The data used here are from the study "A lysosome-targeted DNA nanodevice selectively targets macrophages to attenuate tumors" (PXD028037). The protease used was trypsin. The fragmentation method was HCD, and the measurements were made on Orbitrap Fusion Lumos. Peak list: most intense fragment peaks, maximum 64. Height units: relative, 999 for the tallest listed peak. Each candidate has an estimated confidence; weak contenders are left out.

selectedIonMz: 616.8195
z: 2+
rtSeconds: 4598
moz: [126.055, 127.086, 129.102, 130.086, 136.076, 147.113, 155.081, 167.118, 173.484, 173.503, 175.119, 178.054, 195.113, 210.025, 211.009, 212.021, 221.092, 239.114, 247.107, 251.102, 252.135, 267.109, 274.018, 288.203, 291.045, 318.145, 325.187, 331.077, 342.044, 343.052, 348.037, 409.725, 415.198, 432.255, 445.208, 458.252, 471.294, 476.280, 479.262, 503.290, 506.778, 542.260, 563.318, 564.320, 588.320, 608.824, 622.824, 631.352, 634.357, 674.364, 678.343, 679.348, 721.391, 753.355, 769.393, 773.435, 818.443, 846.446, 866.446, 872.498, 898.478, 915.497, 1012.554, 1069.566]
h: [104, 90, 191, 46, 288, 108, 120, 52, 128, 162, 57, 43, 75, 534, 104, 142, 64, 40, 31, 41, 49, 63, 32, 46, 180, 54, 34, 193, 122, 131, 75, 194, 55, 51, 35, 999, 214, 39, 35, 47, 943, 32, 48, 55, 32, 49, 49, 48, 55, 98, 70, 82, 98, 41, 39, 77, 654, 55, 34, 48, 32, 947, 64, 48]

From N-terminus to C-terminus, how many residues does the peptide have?
Residue count: 11.

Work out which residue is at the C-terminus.
K, lysine.

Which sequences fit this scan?
YGPPPSYPNLK (very strong)

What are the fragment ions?
y1 +K 147.113
y4 +PNL 471.294
y5 +Y 634.357
y6 +S 721.391
y7 +P 818.443
y7++ 409.725
y8 +P 915.497
y8++ 458.252
y9 +P 1012.554
y9++ 506.778
y10 +G 1069.566
b2 +YG 221.092
b3 +P 318.145
b4 +P 415.198
y1-H2O 129.102
y1-NH3 130.086
internal GP-CO 127.086
internal GP 155.081
internal PP-CO 167.118
internal PP 195.113
internal SY 251.102
internal GPP 252.135
internal PNL 325.187
internal PPSY 445.208
internal PPPSY 542.260
immonium Y 136.076